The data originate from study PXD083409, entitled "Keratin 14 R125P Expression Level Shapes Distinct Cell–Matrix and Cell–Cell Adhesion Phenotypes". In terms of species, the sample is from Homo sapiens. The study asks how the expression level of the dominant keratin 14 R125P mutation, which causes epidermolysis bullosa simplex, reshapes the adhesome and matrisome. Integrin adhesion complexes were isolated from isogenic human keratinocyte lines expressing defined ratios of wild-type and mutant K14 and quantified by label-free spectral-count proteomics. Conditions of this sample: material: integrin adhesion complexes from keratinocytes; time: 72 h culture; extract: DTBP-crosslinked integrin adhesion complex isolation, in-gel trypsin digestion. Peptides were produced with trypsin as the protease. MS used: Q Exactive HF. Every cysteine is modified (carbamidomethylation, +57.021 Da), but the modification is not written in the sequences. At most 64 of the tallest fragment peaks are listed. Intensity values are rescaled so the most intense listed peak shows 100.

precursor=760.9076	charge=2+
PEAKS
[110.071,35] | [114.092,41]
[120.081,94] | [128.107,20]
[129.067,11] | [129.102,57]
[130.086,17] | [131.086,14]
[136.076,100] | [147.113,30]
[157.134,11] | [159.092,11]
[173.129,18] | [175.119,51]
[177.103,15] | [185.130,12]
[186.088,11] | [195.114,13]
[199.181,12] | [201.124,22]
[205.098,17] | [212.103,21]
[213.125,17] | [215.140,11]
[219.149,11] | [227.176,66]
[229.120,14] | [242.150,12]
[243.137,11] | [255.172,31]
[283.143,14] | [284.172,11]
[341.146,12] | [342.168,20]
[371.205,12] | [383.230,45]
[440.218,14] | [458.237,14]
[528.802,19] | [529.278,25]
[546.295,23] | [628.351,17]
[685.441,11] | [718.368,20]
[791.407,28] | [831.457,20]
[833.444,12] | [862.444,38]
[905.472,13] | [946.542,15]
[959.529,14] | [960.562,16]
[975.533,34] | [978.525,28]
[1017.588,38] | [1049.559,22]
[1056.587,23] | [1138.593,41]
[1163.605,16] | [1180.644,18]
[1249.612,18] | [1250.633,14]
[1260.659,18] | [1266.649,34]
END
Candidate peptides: {"(ac)-VIQYLAYVASSHK": 0.85, "anything else": 0.15}
Chemical formula: C71H109N17O20 | Calculated mass: 1519.8035 Da | Matched intensity: 47% | Order not fixed by the main ion series: V1-I2, Y7-V8
Explained peaks: 147.113 y1, 284.172 y2, 371.205 y3, 458.237 y4, 529.278 y5, 791.407 y7, 862.444 y8, 975.533 y9, 1138.593 y10, 1266.649 y11, 255.172 b2, 383.230 b3, 546.295 b4, 129.102 y1-H2O, 130.086 y1-NH3, 114.092 a1, 227.176 a2, 157.134 internal LA-CO, 185.130 internal LA, 242.150 internal IQ, 110.071 immonium H, 136.076 immonium Y